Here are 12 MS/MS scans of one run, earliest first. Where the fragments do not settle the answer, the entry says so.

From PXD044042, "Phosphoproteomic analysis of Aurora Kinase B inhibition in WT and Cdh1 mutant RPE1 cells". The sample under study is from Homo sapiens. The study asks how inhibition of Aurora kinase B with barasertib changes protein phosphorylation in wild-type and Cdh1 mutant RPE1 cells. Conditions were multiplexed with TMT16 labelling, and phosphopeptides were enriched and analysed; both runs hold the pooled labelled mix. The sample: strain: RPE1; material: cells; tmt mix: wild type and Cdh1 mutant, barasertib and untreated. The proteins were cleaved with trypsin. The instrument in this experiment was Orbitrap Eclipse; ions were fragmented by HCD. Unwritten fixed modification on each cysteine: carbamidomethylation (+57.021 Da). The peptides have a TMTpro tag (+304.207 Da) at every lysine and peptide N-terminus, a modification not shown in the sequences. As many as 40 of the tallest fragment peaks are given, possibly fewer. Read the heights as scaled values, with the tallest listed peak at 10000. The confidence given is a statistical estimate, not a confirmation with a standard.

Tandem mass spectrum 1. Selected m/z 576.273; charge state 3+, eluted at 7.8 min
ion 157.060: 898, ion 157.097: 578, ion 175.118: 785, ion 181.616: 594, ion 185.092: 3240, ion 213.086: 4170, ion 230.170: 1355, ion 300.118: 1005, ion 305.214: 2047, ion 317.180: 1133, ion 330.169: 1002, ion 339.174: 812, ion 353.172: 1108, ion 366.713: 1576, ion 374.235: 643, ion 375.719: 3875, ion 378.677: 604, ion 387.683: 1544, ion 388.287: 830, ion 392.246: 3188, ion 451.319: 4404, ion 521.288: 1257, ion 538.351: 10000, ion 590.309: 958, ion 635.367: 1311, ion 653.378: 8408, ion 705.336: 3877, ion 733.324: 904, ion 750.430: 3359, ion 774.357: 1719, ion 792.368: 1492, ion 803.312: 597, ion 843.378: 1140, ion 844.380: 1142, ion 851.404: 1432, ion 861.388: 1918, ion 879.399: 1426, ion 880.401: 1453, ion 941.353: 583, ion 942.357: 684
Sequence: SES[Phospho]DSSPDSK 98%
Share of listed intensity explained: 74%; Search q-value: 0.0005
Interpreted peaks:
  451.32 y1
  538.35 y2
  653.38 y3
  750.43 y4
  375.72 y4++
  392.25 b1
  521.29 b2
  803.31 b4
  635.37 y3-H2O
  366.71 y4-H2O++
  590.31 b3-H3PO4
  705.34 b4-H3PO4
  792.37 b5-H3PO4
  879.40 b6-H3PO4
  157.10 int. SP-CO
  185.09 int. SP
  213.09 int. PD
  300.12 int. SPD
  305.21 intact tag
  880.40 b6-H3PO4 isotope

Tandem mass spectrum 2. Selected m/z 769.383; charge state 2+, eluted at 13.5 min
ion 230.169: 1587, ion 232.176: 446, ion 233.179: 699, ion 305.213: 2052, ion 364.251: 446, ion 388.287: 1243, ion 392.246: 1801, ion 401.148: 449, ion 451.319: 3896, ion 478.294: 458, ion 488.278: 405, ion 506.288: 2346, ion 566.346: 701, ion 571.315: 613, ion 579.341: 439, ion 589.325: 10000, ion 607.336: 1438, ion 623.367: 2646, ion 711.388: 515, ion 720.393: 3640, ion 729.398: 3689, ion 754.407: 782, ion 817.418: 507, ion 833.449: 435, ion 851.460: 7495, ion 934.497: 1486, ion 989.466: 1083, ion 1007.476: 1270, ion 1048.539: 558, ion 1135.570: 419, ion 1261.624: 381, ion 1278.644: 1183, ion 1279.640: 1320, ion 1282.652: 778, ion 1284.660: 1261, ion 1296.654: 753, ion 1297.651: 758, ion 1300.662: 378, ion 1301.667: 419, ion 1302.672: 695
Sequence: SNT[Phospho]PMGDK 99%
Share of listed intensity explained: 67%; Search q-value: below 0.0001
Interpreted peaks:
  451.32 y1
  566.35 y2
  623.37 y3
  754.41 y4
  851.46 y5
  392.25 b1
  506.29 b2
  833.45 y5-H2O
  934.50 y6-H3PO4
  1048.54 y7-H3PO4
  488.28 b2-H2O
  589.33 b3-H3PO4
  817.42 b5-H3PO4
  989.47 b7-H3PO4
  364.25 a1
  478.29 a2
  720.39 prec-H3PO4++
  401.15 int. PMGD
  305.21 intact tag

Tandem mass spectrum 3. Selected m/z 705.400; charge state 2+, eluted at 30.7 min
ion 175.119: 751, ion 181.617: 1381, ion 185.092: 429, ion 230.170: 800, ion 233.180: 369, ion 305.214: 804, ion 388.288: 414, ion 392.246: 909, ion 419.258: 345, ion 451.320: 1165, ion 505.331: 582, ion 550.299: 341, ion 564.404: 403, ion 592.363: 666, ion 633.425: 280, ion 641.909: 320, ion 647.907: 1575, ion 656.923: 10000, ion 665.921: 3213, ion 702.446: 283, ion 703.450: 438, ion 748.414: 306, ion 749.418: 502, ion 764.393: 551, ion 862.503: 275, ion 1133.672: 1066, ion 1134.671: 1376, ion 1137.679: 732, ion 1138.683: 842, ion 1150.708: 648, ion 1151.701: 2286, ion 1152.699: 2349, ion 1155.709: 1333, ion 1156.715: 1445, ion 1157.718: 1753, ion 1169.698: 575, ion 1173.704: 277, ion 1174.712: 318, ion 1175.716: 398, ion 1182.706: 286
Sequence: SISSS[Phospho]LK 60% or SISS[Phospho]SLK 20% or SLSSS[Phospho]LK 10%
Interpreted peaks (top candidate):
  451.32 y1
  564.40 y2
  392.25 b1
  505.33 b2
  592.36 b3
  633.43 y3-H3PO4
  748.41 b5-H3PO4
  305.21 intact tag

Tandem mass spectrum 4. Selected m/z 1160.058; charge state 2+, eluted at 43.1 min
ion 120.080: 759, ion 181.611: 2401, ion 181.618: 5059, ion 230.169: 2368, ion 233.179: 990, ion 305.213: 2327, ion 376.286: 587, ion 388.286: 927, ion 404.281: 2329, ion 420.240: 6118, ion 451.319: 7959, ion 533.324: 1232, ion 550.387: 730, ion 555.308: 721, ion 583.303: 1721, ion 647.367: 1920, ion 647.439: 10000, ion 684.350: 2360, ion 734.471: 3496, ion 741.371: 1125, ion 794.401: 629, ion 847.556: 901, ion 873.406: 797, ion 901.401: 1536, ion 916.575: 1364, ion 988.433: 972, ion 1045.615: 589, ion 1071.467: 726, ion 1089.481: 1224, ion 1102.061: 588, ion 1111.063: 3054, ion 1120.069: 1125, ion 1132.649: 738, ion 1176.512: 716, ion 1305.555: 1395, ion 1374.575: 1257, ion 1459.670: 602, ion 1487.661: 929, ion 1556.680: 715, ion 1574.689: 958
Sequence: DYTGCSTSES[Phospho]LSPVK 99%
Share of listed intensity explained: 71%; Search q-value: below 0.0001
Interpreted peaks:
  451.32 y1
  550.39 y2
  647.44 y3
  734.47 y4
  847.56 y5
  420.24 b1
  583.30 b2
  684.35 b3
  741.37 b4
  901.40 b5
  988.43 b6
  1089.48 b7
  1176.51 b8
  1305.56 b9
  916.58 y6-H3PO4
  1045.62 y7-H3PO4
  1132.65 y8-H3PO4
  1071.47 b7-H2O
  1374.58 b10-H3PO4
  1487.66 b11-H3PO4
  1574.69 b12-H3PO4
  555.31 a2
  873.41 a5
  1111.06 prec-H3PO4++
  305.21 intact tag

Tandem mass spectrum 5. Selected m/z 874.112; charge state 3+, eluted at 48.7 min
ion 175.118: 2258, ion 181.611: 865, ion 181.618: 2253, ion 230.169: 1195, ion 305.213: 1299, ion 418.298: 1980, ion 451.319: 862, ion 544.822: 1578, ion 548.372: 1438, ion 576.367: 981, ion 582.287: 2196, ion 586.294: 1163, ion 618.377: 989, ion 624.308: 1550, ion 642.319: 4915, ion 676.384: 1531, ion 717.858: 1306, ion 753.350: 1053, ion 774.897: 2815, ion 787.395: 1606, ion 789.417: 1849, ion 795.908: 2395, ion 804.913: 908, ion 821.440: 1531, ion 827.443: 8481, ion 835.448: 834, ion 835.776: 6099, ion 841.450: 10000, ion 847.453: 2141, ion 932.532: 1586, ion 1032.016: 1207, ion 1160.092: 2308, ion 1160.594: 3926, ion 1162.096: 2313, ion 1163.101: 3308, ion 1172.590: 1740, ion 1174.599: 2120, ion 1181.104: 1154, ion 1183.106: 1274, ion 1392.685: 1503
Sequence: IGTLQDRPPS[Phospho]PFREPPGSER 90%
Share of listed intensity explained: 39%; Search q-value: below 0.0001
Interpreted peaks:
  175.12 y1
  642.32 y6
  586.29 y10++
  418.30 b1
  576.37 b3
  932.53 b6
  544.82 b7++
  624.31 y6-H2O
  753.35 y7-H2O
  717.86 y13-H3PO4++
  795.91 y14-H3PO4++
  676.38 b10-H3PO4++
  548.37 a3
  841.45 prec-H3PO4+++
  305.21 intact tag

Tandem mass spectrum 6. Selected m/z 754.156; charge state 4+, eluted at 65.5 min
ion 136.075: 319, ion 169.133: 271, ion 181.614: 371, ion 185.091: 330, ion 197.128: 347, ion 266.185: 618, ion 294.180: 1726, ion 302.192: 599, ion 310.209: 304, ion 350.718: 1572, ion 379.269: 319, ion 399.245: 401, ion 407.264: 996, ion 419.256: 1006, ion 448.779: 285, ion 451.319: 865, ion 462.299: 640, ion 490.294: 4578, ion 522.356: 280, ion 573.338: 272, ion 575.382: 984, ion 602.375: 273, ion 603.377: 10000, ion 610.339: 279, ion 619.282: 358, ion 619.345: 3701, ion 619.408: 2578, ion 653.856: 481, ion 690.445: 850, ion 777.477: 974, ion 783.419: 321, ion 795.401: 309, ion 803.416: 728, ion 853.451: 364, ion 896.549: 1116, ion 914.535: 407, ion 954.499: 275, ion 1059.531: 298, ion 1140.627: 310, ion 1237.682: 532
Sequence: NALPPVLTTVNGQS[Phospho]PPEHSAPAK 99%
Share of listed intensity explained: 84%; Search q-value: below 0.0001
Interpreted peaks:
  451.32 y1
  522.36 y2
  619.41 y3
  310.21 y3++
  690.45 y4
  777.48 y5
  914.54 y6
  1140.63 y8
  1237.68 y9
  619.35 y9++
  1059.53 y17++
  419.26 b1
  490.29 b2
  603.38 b3
  896.55 b6
  610.34 y9-H2O++
  653.86 y10-H3PO4++
  803.42 y13-H3PO4++
  462.30 a2
  575.38 a3
  169.13 int. PV-CO
  197.13 int. PV
  294.18 int. PPV
  407.26 int. LPPV
  619.28 int. PPEHSA

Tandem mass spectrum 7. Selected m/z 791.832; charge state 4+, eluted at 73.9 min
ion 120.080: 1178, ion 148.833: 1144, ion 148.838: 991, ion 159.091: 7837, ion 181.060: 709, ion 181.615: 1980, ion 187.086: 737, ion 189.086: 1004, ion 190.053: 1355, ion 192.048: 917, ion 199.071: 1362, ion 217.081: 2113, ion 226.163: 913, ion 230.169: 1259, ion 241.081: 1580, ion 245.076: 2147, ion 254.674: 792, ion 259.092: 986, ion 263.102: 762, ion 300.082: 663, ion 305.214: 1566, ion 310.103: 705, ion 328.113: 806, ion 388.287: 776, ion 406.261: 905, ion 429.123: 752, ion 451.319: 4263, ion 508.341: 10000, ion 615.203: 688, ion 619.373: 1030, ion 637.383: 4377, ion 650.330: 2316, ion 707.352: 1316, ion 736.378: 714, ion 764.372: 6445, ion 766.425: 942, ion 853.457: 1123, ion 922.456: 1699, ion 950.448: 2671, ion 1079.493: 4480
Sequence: TEDGGWEWS[Phospho]DDEFDEESEEGK 95%
Share of listed intensity explained: 83%; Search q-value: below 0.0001
Interpreted peaks:
  451.32 y1
  226.16 y1++
  508.34 y2
  254.67 y2++
  637.38 y3
  766.43 y4
  853.46 y5
  406.26 b1
  650.33 b3
  707.35 b4
  764.37 b5
  950.45 b6
  1079.49 b7
  619.37 y3-H2O
  736.38 a5
  922.46 a6
  189.09 int. ES-CO
  199.07 int. ES-H2O
  217.08 int. ES
  241.08 int. EE-H2O
  245.08 int. ED
  259.09 int. EE
  263.10 int. FD
  120.08 imm F
  159.09 imm W
  305.21 intact tag

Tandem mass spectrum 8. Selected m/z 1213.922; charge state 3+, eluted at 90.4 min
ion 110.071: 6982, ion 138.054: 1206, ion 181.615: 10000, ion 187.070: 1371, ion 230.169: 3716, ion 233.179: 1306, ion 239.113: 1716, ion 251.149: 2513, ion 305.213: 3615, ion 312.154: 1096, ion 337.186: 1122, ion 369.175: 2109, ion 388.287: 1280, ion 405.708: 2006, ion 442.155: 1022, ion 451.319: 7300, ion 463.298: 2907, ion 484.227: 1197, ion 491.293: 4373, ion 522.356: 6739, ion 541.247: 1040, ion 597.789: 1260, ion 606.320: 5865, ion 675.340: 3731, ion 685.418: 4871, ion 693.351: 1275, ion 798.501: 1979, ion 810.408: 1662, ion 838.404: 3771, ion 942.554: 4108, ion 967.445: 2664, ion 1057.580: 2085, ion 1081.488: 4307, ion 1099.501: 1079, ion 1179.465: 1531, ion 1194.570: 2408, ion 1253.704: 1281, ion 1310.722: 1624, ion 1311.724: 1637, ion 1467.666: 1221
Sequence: WDS[Phospho]YENLSADGEVLHTQGPVDGSLYAK 99%
Share of listed intensity explained: 74%
Interpreted peaks:
  451.32 y1
  522.36 y2
  685.42 y3
  798.50 y4
  942.55 y6
  1057.58 y7
  1253.70 y9
  1310.72 y10
  491.29 b1
  606.32 b2
  1179.47 b6
  675.34 b3-H3PO4
  838.40 b4-H3PO4
  967.45 b5-H3PO4
  1081.49 b6-H3PO4
  1194.57 b7-H3PO4
  1467.67 b10-H3PO4
  463.30 a1
  187.07 int. AD
  239.11 int. HT
  251.15 int. LH
  312.15 int. PVD
  369.18 int. GPVD
  110.07 imm H
  305.21 intact tag
  1311.72 y10 isotope

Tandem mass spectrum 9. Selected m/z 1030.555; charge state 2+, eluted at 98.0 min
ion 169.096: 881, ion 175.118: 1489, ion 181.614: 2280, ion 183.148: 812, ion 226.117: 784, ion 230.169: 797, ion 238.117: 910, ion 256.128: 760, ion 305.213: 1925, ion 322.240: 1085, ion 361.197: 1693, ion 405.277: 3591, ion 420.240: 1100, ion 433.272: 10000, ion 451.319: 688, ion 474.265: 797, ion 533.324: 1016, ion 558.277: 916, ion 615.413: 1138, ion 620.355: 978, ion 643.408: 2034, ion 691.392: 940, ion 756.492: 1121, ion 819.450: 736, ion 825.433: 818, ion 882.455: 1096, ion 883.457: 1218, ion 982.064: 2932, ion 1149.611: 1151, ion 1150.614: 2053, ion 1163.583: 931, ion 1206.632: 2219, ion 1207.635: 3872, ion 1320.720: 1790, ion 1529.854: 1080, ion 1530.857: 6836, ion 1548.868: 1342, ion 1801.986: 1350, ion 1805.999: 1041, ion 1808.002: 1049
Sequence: QPLLGPGLGPGLGAS[Phospho]WR 99%
Share of listed intensity explained: 45%; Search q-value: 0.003
Interpreted peaks:
  175.12 y1
  361.20 y2
  433.27 b1
  643.41 b3
  756.49 b4
  558.28 y5-H3PO4
  825.43 y8-H3PO4
  882.46 y9-H3PO4
  1149.61 y12-H3PO4
  1206.63 y13-H3PO4
  1529.85 y16-H3PO4
  405.28 a1
  615.41 a3
  305.21 intact tag
  883.46 y9-H3PO4 isotope

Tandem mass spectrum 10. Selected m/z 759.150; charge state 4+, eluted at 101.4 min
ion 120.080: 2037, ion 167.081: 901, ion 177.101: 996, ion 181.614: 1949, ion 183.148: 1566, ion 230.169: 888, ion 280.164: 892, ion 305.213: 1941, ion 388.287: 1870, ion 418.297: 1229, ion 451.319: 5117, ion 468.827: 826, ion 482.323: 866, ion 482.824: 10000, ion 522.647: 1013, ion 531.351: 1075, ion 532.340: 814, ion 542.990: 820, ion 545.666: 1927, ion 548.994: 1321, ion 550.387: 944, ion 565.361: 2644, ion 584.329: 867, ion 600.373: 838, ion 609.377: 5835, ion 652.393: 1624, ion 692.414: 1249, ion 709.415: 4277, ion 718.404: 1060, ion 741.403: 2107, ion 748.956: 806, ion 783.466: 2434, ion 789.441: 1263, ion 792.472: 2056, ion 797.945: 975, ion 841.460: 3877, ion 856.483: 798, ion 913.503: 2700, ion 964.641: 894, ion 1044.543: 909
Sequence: LGGKPSS[Phospho]PS[Phospho]LSPLMGFGSNK 65% or LGGKPS[Phospho]SPS[Phospho]LSPLMGFGSNK 10% or LGGKPS[Phospho]S[Phospho]PSLSPLMGFGSNK 10% or LGGKPSS[Phospho]PSLS[Phospho]PLMGFGSNK 10%
The doubt is over which residue is modified.
Interpreted peaks (top candidate):
  451.32 y1
  565.36 y2
  652.39 y3
  709.42 y4
  856.48 y5
  913.50 y6
  1044.54 y7
  418.30 b1
  532.34 b3
  964.64 b4
  482.82 b4++
  531.35 b5++
  609.38 b7-H3PO4++
  741.40 b9-H3PO4++
  797.95 b10-H3PO4++
  841.46 b11-H3PO4++
  120.08 imm F
  305.21 intact tag

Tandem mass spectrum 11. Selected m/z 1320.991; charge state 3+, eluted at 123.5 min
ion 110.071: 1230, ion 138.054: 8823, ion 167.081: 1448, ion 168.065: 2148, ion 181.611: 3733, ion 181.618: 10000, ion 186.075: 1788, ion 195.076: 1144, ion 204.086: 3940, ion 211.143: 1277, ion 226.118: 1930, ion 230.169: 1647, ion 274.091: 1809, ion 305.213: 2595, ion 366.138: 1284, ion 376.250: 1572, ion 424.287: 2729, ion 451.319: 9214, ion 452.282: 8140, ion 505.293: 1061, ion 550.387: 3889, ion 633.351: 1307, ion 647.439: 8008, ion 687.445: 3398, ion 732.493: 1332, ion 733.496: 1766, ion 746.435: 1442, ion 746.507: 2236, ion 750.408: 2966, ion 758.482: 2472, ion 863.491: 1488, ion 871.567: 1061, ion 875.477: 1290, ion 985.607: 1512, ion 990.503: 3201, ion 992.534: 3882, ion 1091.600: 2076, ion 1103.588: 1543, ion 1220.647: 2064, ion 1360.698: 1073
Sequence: FPSNLEVEAS[Phospho]PQASSAEVNAS[Phospho]PLWNLAHVK 45% or FPSNLEVEAS[Phospho]PQAS[Phospho]SAEVNASPLWNLAHVK 15% or FPSNLEVEAS[Phospho]PQASS[Phospho]AEVNASPLWNLAHVK 15% or FPSNLEVEASPQAS[Phospho]SAEVNAS[Phospho]PLWNLAHVK 5%
The doubt is over which residue is modified.
Interpreted peaks (top candidate):
  451.32 y1
  550.39 y2
  687.45 y3
  758.48 y4
  871.57 y5
  985.61 y6
  452.28 b1
  750.41 b4
  863.49 b5
  992.53 b6
  1091.60 b7
  1220.65 b8
  1360.70 b10-H3PO4
  424.29 a1
  211.14 int. PL
  226.12 int. PQ
  110.07 imm H
  305.21 intact tag

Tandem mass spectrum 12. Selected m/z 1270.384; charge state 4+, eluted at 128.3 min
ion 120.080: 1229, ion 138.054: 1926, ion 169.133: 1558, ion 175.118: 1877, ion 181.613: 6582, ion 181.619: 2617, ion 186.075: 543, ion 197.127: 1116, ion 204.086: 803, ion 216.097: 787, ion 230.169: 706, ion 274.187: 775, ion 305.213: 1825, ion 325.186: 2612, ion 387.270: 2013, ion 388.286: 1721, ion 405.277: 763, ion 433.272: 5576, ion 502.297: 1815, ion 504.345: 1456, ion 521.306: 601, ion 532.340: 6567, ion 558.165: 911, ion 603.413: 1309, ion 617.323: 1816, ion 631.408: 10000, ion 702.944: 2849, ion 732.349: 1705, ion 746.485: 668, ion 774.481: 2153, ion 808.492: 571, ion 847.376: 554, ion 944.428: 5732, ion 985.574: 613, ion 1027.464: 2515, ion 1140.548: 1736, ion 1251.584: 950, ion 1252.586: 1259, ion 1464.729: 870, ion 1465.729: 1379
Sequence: QVVPPFKPNISGEFGLDNFDSQFTNEPVQLT[Phospho]PDDDDIVR 90%
Share of listed intensity explained: 78%
Interpreted peaks:
  175.12 y1
  274.19 y2
  387.27 y3
  502.30 y4
  617.32 y5
  732.35 y6
  847.38 y7
  944.43 y8
  1027.46 y17++
  433.27 b1
  532.34 b2
  631.41 b3
  702.94 b7++
  808.49 b9++
  1140.55 y10-H3PO4
  1464.73 y13-H3PO4
  405.28 a1
  504.35 a2
  603.41 a3
  169.13 int. VP-CO
  197.13 int. VP
  216.10 int. SQ
  325.19 int. PNI
  558.17 int. PDDDD
  774.48 int. PPFK
  985.57 int. PPFKPN
  120.08 imm F
  305.21 intact tag
  1465.73 y13-H3PO4 isotope